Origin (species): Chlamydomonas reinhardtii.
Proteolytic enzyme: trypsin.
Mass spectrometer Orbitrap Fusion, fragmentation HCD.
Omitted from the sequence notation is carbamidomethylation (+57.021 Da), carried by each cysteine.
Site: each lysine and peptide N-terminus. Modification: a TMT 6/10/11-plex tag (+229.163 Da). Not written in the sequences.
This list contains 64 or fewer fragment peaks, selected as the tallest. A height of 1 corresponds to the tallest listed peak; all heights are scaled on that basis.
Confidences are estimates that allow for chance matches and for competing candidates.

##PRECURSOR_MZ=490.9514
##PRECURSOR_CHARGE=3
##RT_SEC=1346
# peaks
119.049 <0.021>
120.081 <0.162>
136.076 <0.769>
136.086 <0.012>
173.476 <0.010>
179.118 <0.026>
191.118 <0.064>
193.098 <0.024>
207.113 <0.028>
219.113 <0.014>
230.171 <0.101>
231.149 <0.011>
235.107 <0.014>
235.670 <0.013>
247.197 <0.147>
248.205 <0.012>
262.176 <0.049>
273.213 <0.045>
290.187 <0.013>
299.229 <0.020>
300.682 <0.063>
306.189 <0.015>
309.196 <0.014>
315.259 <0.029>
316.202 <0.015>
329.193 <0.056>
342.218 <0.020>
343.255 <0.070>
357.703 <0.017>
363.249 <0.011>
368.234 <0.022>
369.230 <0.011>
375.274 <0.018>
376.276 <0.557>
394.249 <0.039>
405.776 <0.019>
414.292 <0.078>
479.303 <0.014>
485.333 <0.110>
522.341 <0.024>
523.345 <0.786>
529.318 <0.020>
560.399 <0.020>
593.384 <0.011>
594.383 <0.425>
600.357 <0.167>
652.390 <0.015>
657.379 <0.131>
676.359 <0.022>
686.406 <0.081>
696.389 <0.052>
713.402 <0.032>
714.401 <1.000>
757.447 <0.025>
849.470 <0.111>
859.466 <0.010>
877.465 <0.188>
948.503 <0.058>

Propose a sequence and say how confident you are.
1. IAADGGYAFK: very strong

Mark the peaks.
imm(F): 120.08
imm(Y): 136.08
internal AF-CO: 191.12
internal YA-CO: 207.11
internal AF: 219.11
tag ion: 230.17
internal YA: 235.11
y2²⁺: 262.18
a1: 315.26
b1: 343.26
y1: 376.28
b2: 414.29
b3: 485.33
y2: 523.35
y3: 594.38
b4: 600.36
b5: 657.38
a6: 686.41
b6-H2O: 696.39
b6: 714.40
y4: 757.45
a7: 849.47
b7: 877.47
b8: 948.50

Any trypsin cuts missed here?
The peptide contains none.